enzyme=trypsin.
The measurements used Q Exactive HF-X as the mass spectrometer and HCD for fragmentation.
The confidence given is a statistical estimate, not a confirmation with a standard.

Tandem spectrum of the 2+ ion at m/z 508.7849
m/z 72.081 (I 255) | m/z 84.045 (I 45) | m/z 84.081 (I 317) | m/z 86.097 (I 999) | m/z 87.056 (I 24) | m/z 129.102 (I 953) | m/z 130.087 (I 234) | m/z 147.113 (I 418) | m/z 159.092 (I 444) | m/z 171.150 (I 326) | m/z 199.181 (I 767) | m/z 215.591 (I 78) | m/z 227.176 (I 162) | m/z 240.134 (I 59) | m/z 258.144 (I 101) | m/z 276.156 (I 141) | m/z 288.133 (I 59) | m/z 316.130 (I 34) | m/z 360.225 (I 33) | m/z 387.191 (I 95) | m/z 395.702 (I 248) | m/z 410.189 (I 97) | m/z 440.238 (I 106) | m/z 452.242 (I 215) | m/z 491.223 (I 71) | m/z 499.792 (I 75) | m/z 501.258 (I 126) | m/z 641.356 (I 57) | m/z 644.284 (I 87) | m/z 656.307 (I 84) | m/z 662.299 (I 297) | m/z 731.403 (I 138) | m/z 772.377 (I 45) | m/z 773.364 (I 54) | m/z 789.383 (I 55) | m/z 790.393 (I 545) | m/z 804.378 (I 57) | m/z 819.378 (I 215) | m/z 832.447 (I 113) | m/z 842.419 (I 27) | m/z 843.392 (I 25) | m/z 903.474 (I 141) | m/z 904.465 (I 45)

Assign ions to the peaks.
  84.045 imm(E-H2O)
  84.081 imm(K-NH3)
  86.097 imm(L/I)
  129.102 y1-H2O
  130.087 y1-NH3
  147.113 y1
  199.181 a2
  227.176 b2
  258.144 y2-H2O
  276.156 y2
  387.191 y3-H2O
  395.702 y6^2
  452.242 y7^2
  644.284 y5-H2O
  662.299 y5
  772.377 y6-H2O
  773.364 y6-NH3
  790.393 y6
  903.474 y7

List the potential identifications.
LLKEQEEK (very strong, 98%)

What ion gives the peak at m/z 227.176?
m/z 227.176 is labelled b2, which refers to the first 2 residues (LL), charge 1+.

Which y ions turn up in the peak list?
y1, y2, y5, y6 and y7.

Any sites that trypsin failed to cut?
Cleavage was missed after K3, for a total of 1.